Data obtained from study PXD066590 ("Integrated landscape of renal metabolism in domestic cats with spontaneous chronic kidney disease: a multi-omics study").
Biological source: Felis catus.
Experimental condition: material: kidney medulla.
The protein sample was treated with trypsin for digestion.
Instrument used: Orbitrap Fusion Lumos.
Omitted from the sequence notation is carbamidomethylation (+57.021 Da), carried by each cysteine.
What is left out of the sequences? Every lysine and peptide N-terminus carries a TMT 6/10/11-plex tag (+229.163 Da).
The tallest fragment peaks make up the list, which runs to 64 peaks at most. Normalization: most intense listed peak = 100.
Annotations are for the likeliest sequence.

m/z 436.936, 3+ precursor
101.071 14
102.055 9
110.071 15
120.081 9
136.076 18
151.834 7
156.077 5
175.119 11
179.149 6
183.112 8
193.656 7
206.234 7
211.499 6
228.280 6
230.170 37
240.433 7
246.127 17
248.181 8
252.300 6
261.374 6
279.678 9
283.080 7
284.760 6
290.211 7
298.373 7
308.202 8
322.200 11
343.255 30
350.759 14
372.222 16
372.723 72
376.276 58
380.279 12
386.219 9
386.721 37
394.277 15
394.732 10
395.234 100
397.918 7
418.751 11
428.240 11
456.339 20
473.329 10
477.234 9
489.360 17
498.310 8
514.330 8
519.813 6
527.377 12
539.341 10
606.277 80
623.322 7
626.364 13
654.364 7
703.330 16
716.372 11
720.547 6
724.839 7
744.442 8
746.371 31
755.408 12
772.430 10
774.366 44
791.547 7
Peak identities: 101.071 (Q immonium) | 136.076 (Y immonium) | 230.170 (whole tag) | 343.255 (b1+) | 376.276 (y1+) | 456.339 (b2+) | 527.377 (b3+) | 539.341 (y2+) | 654.364 (y3+)
Peptide: LIAQDYK
Probability: 70%
Runners-up: LLAQDYK [30%]
These differ only by I and L, which have the same mass.